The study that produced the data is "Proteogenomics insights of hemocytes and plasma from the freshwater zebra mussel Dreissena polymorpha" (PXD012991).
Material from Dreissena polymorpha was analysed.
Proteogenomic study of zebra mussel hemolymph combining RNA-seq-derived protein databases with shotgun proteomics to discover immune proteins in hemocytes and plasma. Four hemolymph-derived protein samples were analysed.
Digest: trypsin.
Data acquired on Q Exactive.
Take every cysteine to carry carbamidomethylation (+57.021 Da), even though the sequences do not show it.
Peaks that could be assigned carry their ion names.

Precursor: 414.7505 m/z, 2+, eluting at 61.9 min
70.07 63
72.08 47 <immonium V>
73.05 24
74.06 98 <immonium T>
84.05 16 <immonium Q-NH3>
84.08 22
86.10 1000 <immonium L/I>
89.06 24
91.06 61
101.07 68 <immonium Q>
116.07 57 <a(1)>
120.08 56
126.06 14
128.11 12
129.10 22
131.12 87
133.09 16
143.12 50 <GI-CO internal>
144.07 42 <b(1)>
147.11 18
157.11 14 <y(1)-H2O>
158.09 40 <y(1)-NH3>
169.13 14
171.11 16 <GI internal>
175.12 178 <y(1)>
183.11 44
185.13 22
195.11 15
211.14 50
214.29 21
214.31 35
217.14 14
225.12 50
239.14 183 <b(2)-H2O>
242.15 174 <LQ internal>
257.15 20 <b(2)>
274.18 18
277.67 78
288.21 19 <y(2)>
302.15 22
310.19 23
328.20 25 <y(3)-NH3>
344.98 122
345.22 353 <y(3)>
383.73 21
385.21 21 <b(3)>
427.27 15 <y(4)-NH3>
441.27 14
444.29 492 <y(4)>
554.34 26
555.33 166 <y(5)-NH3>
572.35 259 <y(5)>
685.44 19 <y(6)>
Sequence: (ac)-TLQVGIR (prob. 0.99)
Mods: acetylation on the N-terminus
Theoretical neutral mass: 827.4865 Da
Precursor mass error: -0.1 ppm
Explained intensity: 77%
Residues whose order the peaks leave open: none